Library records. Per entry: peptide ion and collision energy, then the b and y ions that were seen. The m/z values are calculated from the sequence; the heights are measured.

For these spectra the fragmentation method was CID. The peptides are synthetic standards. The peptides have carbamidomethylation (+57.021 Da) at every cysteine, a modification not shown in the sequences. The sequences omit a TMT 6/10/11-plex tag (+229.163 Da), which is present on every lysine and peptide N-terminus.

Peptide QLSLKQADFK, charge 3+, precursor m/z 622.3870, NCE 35
188.642,2 = y_1++
358.229,24 = b_1
376.276,16 = y_1
471.313,12 = b_2
514.847,16 = b_5++
523.344,98 = y_2
558.345,12 = b_3
578.876,17 = b_6++
597.866,10 = y_6++
638.371,15 = y_3
654.408,12 = y_7++
671.429,100 = b_4
697.924,15 = y_8++
709.408,14 = y_4
745.443,7 = b_9++
754.466,33 = y_9++
837.467,14 = y_5
1028.687,1 = b_5
1342.809,3 = b_8

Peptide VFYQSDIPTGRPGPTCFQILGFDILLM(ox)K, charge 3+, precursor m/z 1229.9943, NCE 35
376.276,5 = y_1
476.307,5 = b_2
636.395,5 = y_3
639.370,11 = b_3
747.401,5 = b_11++
767.429,11 = b_4
862.563,16 = y_5
872.965,5 = b_14++
969.488,84 = b_6
977.590,11 = y_6
1077.038,5 = b_17++
1082.572,42 = b_7
1098.094,16 = y_17++
1124.659,5 = y_7
1141.067,16 = b_18++
1176.145,32 = y_18++
1179.625,16 = b_8
1181.680,26 = y_8
1197.609,84 = b_19++
1204.655,5 = y_19++
1254.151,26 = b_20++
1255.179,11 = y_20++
1282.662,11 = b_21++
1294.764,16 = y_9
1303.705,53 = y_21++
1356.196,11 = b_22++
1360.247,100 = y_22++
1413.710,68 = b_23++
1417.761,11 = y_23++
1461.277,16 = y_24++
1470.252,21 = b_24++
1493.795,16 = b_11
1526.794,21 = b_25++
1583.336,26 = b_26++
1606.838,5 = y_26++
1647.869,11 = b_13
1656.854,11 = b_27++
1680.372,32 = y_27++

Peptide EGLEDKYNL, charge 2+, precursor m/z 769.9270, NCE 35
359.213,11 = b_1
416.234,7 = b_2
529.318,11 = b_3
565.827,10 = b_6++
647.358,29 = b_7++
658.361,22 = b_4
704.380,100 = b_8++
766.466,2 = y_4
773.388,11 = b_5
881.493,16 = y_5
1010.536,11 = y_6
1123.620,3 = y_7
1180.641,19 = y_8

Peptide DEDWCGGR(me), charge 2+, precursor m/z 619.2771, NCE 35
189.135,8 = y_1
246.156,2 = y_2
303.178,3 = y_3
345.197,25 = b_1
447.182,4 = y_7++
463.208,18 = y_4
474.240,12 = b_2
589.267,90 = b_3
649.287,100 = y_5
764.314,13 = y_6
775.346,9 = b_4
893.357,21 = y_7
935.377,6 = b_5
992.398,5 = b_6
1049.420,9 = b_7

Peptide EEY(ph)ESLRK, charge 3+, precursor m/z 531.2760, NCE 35
266.692,21 = y_2++
323.234,25 = y_3++
359.213,16 = b_1
366.750,100 = y_4++
376.276,48 = y_1
431.271,4 = y_5++
488.255,34 = b_2
552.786,38 = y_6++
608.776,55 = b_7++
731.285,12 = b_3
732.493,6 = y_4
860.328,35 = b_4
861.536,14 = y_5
947.360,13 = b_5
1060.444,5 = b_6

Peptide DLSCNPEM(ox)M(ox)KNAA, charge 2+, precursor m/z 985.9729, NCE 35
345.197,50 = b_1
458.281,25 = b_2
545.313,25 = b_3
705.344,25 = b_4
819.387,100 = b_5
905.931,25 = b_11++
941.449,75 = b_12++
1045.482,50 = b_7
1152.559,50 = y_8

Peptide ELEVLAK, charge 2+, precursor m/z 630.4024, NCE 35
330.236,1 = y_4++
359.213,48 = b_1
376.276,55 = y_1
394.758,2 = y_5++
447.313,53 = y_2
472.297,30 = b_2
560.397,67 = y_3
601.339,100 = b_3
659.465,67 = y_4
700.408,61 = b_4
788.508,49 = y_5
813.492,56 = b_5
884.529,41 = b_6
901.592,64 = y_6

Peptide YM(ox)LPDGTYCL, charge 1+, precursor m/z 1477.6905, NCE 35
540.269,11 = b_2
613.265,1 = y_5
653.353,31 = b_3
750.406,1 = b_4
825.345,36 = y_7
865.433,100 = b_5
922.454,6 = b_6
938.429,9 = y_8
1023.502,22 = b_7
1085.464,8 = y_9
1186.565,23 = b_8
1346.596,29 = b_9

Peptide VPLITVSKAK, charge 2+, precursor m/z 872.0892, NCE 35
329.239,22 = b_1
376.276,7 = y_1
426.291,1 = b_2
447.313,4 = y_2
539.375,6 = b_3
546.363,4 = y_6++
602.905,2 = y_7++
648.936,3 = b_8++
652.460,8 = b_4
684.455,6 = b_9++
707.974,100 = y_9++
753.507,4 = b_5
804.571,3 = y_3
852.576,5 = b_6
891.603,13 = y_4
939.608,1 = b_7
990.671,6 = y_5
1091.719,15 = y_6
1204.803,5 = y_7
1296.865,5 = b_8
1317.887,1 = y_8
1367.903,6 = b_9
1414.940,78 = y_9